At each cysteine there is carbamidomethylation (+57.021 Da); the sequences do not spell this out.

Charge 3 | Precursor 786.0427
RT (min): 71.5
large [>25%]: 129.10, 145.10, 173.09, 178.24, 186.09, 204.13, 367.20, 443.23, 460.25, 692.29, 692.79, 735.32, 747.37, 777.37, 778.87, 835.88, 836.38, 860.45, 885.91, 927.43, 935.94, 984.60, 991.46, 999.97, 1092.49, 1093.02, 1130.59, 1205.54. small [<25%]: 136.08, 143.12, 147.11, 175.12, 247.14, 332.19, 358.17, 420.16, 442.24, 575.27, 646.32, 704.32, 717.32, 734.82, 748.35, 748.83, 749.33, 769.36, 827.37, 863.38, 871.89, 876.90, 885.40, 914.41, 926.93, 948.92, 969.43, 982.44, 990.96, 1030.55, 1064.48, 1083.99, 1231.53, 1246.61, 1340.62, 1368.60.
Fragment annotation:
129.10	y1-H2O+
145.10	a2+
147.11	y1+
173.09	b2+
186.09	int. GQ
332.19	y3+
358.17	b4+
442.24	y4-H2O+
443.23	y4-NH3+
460.25	y4+
575.27	y5+
646.32	y6+
747.37	y7+
827.37	y16-NH3++
835.88	y16++
836.38	y16++ M+1
860.45	y8+
876.90	y17-NH3++
885.40	y17++
885.91	y17++ M+1
926.93	y18-H2O++
927.43	y18-NH3++
935.94	y18++
990.96	y19-H2O++
991.46	y19-NH3++
999.97	y19++
1030.55	y10+
1083.99	y21-NH3++
1092.49	y21++
1246.61	y12+
Putative peptide: TAGQQTVDTAVSEGLITADQGQK with a calcium ion in place of two protons (+37.947 Da) (unlocalised), probable

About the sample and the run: Biological source: Moorella thermoacetica ATCC 39073. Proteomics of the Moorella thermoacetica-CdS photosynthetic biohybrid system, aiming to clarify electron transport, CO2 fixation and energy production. Proteins extracted with 1% SDS and 8 M urea, sonicated, trypsin digested, C18 spin column cleanup; EASY-nano-LC 1200 coupled to Orbitrap Fusion Lumos, DDA, label-free. Sample conditions: strain: ATCC 39073. Cleavage enzyme: trypsin. Instrument: Orbitrap Fusion Lumos (fragmentation by HCD).